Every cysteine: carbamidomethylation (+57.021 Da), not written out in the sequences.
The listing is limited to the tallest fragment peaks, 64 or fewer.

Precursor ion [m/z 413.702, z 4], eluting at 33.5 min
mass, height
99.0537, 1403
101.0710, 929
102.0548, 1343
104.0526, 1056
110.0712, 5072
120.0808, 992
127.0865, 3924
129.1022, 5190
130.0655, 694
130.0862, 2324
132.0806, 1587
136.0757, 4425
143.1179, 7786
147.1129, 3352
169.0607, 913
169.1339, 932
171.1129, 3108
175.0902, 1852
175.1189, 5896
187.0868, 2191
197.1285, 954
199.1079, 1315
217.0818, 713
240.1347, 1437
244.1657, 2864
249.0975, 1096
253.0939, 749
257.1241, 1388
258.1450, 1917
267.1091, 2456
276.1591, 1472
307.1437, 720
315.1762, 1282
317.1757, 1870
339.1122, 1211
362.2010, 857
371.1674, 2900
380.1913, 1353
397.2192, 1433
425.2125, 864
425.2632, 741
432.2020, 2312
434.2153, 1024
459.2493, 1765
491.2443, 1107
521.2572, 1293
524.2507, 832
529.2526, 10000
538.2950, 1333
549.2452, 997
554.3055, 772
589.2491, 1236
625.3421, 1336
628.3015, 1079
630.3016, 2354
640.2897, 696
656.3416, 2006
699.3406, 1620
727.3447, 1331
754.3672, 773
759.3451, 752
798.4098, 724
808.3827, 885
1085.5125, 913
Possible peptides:
  AMGIAQHHDAVSGTEK - 60%
  other - 40%
Precursor neutral mass: 1650.779 Da
Ion assignments: y1-H2O (129.1022), imm. H (110.0712), y1 (147.1129), y1-NH3 (130.0862), y2-H2O (258.1450), a2 (175.0902), y2 (276.1591), imm. E (102.0548), y5 (521.2572), imm. M (104.0526), imm. Q (101.0710), y2-NH3^2 (130.0655)

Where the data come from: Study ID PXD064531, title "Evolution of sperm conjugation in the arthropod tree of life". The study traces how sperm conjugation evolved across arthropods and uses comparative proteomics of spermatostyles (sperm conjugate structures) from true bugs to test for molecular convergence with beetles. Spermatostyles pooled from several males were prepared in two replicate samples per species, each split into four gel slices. Conditions of this sample: organism: Cuerna striata; material: spermatostyles (pooled from several males); extract: SDS-PAGE gel slice, in-gel tryptic digest; fraction: gel slice 2. The protease here was trypsin. The peptides were measured on Orbitrap Fusion Lumos.